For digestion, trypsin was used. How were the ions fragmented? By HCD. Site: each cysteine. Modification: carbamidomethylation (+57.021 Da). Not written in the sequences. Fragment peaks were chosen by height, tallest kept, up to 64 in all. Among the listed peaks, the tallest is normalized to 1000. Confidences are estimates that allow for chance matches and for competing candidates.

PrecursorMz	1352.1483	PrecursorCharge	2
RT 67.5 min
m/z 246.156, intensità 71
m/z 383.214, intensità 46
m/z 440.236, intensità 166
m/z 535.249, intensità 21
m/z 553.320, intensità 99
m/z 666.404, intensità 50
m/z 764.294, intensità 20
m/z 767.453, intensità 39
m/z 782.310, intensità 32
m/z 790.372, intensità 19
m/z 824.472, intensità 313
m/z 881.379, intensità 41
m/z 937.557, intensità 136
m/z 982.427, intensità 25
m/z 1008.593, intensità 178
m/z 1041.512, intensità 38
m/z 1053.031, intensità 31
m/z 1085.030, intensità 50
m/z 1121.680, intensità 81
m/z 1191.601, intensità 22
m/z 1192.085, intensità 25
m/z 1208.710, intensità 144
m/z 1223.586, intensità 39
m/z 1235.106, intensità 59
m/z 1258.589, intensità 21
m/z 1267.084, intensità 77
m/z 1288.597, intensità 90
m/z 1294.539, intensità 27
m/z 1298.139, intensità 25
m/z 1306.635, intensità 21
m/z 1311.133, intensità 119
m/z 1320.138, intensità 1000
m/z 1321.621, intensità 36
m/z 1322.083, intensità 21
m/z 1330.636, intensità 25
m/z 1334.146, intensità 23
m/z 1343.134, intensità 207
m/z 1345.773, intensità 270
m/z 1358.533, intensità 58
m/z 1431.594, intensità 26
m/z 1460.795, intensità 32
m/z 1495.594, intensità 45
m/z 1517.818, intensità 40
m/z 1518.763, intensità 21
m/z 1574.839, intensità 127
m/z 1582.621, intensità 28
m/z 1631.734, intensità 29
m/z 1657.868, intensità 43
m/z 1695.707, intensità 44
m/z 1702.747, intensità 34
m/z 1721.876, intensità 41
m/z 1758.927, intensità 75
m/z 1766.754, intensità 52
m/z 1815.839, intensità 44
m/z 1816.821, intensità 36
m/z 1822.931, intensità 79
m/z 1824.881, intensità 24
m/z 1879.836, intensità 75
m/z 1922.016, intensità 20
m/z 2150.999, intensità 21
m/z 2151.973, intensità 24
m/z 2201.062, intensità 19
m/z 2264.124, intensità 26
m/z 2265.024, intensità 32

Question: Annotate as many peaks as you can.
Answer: y2 = 246.156; y3 = 383.214; y4 = 440.236; y5 = 553.320; y6 = 666.404; y7 = 767.453; y8 = 824.472; y9 = 937.557; y10 = 1008.593; y11 = 1121.680; y12 = 1208.710; y13 = 1345.773; y14 = 1460.795; y15 = 1517.818; y16 = 1574.839; y17 = 1721.876; y18 = 1822.931; y20^2 = 1041.512; y21^2 = 1085.030; y24^2 = 1223.586; b6 = 535.249; b8 = 782.310; b9 = 881.379; b10 = 982.427; b14 = 1358.533; b15 = 1495.594; b16 = 1582.621; b17 = 1695.707; b18 = 1766.754; b19 = 1879.836; b22 = 2150.999; y17-CH4SO = 1657.868; y18-CH4SO = 1758.927; y21-CH4SO^2 = 1053.031; y25-NH3^2 = 1258.589; b14-CH4SO = 1294.539; b15-CH4SO = 1431.594; b18-CH4SO = 1702.747; b19-CH4SO = 1815.839; prec-H2O^2 = 1343.134

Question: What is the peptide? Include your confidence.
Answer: AVSGGYSCVTM(ox)GGDHSLAIGTIIGHAR - 0.99

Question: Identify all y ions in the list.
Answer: y2, y3, y4, y5, y6, y7, y8, y9, y10, y11, y12, y13, y14, y15, y16, y17, y18, y20, y21 and y24.